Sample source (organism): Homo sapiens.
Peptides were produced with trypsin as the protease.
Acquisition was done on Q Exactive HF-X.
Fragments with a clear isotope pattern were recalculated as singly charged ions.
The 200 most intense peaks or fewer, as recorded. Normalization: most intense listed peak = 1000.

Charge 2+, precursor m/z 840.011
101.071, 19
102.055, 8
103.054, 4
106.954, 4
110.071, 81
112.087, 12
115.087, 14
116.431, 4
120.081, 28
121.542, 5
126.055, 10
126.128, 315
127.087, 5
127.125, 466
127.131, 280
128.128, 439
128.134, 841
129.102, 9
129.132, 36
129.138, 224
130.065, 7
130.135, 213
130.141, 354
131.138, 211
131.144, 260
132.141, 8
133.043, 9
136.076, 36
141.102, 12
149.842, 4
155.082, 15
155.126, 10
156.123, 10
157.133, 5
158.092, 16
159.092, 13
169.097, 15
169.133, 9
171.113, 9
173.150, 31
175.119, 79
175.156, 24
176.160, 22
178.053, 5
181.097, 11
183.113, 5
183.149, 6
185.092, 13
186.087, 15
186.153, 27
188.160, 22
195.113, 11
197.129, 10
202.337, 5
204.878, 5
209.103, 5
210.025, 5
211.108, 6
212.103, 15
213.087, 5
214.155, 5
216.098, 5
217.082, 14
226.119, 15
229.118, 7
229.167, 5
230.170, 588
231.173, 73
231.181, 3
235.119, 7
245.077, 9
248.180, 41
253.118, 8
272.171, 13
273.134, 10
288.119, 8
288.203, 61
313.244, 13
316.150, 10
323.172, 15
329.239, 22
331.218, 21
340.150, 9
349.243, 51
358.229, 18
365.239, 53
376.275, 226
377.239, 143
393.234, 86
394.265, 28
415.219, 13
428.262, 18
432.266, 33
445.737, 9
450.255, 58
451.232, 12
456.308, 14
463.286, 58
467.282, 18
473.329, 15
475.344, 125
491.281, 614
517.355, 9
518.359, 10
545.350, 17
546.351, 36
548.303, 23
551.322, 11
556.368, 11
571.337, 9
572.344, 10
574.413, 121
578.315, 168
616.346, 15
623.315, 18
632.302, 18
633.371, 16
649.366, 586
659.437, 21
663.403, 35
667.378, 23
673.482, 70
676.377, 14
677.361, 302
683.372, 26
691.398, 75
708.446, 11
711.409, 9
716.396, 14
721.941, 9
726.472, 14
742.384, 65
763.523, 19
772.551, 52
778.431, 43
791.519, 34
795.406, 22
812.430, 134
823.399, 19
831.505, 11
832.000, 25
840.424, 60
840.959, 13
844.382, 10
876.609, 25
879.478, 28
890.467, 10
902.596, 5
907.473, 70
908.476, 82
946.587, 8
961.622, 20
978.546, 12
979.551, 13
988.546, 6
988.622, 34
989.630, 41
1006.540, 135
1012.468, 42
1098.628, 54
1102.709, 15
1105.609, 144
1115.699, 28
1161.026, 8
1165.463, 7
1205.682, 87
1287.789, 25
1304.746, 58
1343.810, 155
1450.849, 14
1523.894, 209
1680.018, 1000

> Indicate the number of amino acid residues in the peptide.
Peptide length = 11 residues.

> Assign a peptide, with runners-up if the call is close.
[TMT6plex]-YGQISEVVVVK[TMT6plex]
Reliability: secure
Other contenders: none close

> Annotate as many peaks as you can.
376.28 -> y1, 475.34 -> y2, 574.41 -> y3, 673.48 -> y4, 772.55 -> y5, 988.62 -> y7, 393.23 -> b1, 450.26 -> b2, 578.32 -> b3, 691.40 -> b4, 778.43 -> b5, 907.47 -> b6, 1006.54 -> b7, 1105.61 -> b8, 365.24 -> a1, 663.40 -> a4, 879.48 -> a6, 978.55 -> a7, 831.51 -> p-NH3++, 316.15 -> int SEV, 415.22 -> int SEVV, 101.07 -> imm(Q), 102.06 -> imm(E), 136.08 -> imm(Y), 230.17 -> cleaved tag, 126.13 -> reporter, 127.13 -> reporter, 127.13 -> reporter, 128.13 -> reporter, 128.13 -> reporter, 129.13 -> reporter, 129.14 -> reporter, 130.14 -> reporter, 130.14 -> reporter, 131.14 -> reporter, 131.14 -> reporter, 132.14 -> reporter iso1, 231.17 -> cleaved tag iso1, 979.55 -> a7 iso1, 989.63 -> y7 iso1

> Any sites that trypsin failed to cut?
Missed cleavages: none.

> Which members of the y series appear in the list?
y1, y2, y3, y4, y5 and y7.

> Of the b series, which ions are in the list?
b1, b2, b3, b4, b5, b6, b7 and b8.

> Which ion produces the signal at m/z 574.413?
The signal at m/z 574.413 corresponds to y3, namely the last 3 residues (VVK), charge 1+.